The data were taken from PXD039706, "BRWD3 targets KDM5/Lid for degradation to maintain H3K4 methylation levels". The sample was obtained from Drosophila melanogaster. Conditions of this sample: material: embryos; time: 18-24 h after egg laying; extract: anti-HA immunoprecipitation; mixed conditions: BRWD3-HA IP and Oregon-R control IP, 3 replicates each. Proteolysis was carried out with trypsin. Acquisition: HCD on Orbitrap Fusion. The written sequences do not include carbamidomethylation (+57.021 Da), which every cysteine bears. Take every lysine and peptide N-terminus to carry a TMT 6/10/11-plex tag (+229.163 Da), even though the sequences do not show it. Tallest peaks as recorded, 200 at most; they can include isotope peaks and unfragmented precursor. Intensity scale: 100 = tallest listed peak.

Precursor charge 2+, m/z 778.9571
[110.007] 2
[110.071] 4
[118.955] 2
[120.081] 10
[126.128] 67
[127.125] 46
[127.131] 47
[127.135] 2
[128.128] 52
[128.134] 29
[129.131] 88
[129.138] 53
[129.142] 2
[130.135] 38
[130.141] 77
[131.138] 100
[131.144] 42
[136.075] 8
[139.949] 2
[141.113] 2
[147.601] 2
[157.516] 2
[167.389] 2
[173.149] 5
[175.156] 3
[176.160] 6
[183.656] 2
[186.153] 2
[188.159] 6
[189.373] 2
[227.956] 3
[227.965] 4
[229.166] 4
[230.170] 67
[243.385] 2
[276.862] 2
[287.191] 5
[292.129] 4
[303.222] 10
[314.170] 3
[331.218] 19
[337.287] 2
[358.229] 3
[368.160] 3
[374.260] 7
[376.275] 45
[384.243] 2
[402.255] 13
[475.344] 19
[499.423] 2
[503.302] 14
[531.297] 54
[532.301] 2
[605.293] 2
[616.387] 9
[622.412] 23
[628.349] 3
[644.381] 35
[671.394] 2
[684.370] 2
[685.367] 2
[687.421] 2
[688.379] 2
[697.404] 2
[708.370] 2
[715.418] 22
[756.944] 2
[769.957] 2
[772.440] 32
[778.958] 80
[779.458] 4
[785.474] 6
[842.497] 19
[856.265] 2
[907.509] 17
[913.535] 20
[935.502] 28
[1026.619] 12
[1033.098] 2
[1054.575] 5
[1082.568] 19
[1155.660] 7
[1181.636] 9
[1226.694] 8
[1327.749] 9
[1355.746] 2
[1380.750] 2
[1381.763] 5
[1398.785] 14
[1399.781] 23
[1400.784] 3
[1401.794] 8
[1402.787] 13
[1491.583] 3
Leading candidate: TAELAGYFVK, 0.99
Mods: only the fixed ones; Monoisotopic mass: 1555.9016 Da; Error: -1.2 ppm; Backbone bonds with an ion: 9 of 9; Observed mass: 1555.900 Da
Ion assignments:
131.138 → reporter
129.131 → reporter
778.958 → precursor++
130.141 → reporter
230.170 → intact tag
126.128 → reporter
531.297 → b3
129.138 → reporter
128.128 → reporter
127.131 → reporter
127.125 → reporter
376.275 → y1
131.144 → reporter
130.135 → reporter
644.381 → b4
772.440 → b6
128.134 → reporter
935.502 → b7
622.412 → y3
715.418 → b5
913.535 → y6
842.497 → y5
475.344 → y2
1082.568 → b8
331.218 → b1
907.509 → a7
503.302 → a3
402.255 → b2
1026.619 → y7
120.081 → immonium F
303.222 → a1
616.387 → a4
1181.636 → b9
1226.694 → y9
136.075 → immonium Y
1155.660 → y8
374.260 → a2
785.474 → y4
1054.575 → a8
779.458 → precursor++ M+1
292.129 → internal AGY
368.160 → internal GYF
314.170 → internal AEL
697.404 → b5-H2O
129.142 → reporter
384.243 → b2-H2O
769.957 → precursor-H2O++
127.135 → reporter
687.421 → a5
532.301 → b3 M+1